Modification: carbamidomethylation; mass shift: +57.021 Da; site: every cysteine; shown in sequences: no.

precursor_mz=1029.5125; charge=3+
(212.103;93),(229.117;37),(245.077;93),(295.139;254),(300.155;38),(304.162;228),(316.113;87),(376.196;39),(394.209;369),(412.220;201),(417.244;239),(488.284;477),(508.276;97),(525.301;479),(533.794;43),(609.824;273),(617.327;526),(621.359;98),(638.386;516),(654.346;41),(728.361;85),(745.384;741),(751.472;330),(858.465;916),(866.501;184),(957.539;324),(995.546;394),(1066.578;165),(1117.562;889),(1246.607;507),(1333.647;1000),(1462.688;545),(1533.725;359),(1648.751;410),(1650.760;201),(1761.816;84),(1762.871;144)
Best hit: NPTVLLLDEATSALDAESECVLQEALER [confident, 99%]
Mods: only the fixed ones | Formula: C130H216N34O50S | Monoisotopic mass: 3085.5125 Da | Precursor mass error: +1.0 ppm | Explained intensity: 94% | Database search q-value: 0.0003 | Residues whose order the peaks leave open: N1-P2, T3-V4, T11-A13, E27-R28
Assignments:
1333.647 → y11+
858.465 → y7+
1117.562 → y9+
745.384 → y6+
1462.688 → y12+
617.327 → y5+
638.386 → b6+
1246.607 → y10+
525.301 → b5+
488.284 → y4+
1648.751 → y14+
995.546 → b9+
394.209 → b4-H2O+
1533.725 → y13+
751.472 → b7+
957.539 → y8+
295.139 → b3-H2O+
417.244 → y3+
304.162 → y2+
412.220 → b4+
866.501 → b8+
1066.578 → b10+
621.359 → b6-NH3+
508.276 → b5-NH3+
212.103 → b2+
245.077 → int DE
316.113 → int DEA
728.361 → y6-NH3+
1761.816 → y15+
300.155 → int ALD
229.117 → int LD

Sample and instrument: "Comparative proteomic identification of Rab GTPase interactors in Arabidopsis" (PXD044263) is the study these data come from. Sampled organism(s): Arabidopsis thaliana. Conditions of this sample: strain: Col-0; material: roots; treatment: naphthyl acetic acid; dose: 5 µM; time: 3 days after treatment (17 days growth); medium: 0.3x Murashige and Skoog, 1% sucrose, liquid; extract: anti-GFP co-immunoprecipitation of crosslinked microsomes. Protease for the digest: trypsin. Data acquired on Q Exactive.